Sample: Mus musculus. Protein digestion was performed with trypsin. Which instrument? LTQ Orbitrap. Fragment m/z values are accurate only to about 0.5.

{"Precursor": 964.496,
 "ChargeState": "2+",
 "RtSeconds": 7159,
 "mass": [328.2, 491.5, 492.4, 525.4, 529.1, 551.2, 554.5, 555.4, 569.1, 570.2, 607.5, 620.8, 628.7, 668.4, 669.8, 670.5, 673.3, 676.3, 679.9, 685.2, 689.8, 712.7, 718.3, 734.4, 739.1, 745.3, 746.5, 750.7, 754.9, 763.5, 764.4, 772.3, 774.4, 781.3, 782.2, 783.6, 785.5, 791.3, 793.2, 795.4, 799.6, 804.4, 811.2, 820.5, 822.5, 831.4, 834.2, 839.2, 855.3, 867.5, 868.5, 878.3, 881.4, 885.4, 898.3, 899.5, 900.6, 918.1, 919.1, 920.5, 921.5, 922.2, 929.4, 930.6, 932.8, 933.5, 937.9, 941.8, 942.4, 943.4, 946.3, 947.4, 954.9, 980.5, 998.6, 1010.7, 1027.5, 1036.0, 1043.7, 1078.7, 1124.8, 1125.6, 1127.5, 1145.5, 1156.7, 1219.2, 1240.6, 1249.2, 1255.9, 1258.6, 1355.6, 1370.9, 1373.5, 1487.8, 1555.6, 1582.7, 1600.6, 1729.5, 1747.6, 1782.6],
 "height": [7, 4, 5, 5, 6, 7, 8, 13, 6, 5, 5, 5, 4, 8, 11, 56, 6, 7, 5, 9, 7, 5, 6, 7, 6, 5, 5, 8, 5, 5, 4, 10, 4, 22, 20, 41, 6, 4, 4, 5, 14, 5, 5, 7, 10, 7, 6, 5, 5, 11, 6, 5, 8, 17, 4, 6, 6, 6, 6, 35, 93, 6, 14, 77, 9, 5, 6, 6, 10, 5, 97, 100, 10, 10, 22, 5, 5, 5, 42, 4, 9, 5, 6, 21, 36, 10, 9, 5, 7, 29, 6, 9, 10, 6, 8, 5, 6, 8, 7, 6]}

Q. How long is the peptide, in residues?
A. The peptide has 16 residues.

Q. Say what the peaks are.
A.
930.6	y7
670.5	y5
1043.7	y8
783.6	y6
1156.7	y9
1258.6	b11
998.6	b9
1145.5	b10
885.4	b8
555.4	y4
867.5	b8-H2O
1373.5	b12
980.5	b9-H2O
772.3	b7
1240.6	b11-H2O
1370.9	y11
328.2	y2
1255.9	y10
1487.8	b13
1127.5	b10-H2O
673.3	b6
1355.6	b12-H2O
1582.7	b14-H2O

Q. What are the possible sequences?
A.
1. DQEGQDVLLFIDNIFR(+6.02) (0.99)

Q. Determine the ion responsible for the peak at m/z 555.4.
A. Ion y4 is the peak at m/z 555.4: the last 4 residues (NIFR), charge 1+.

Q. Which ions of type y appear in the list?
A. y2, y4, y5, y6, y7, y8, y9, y10 and y11.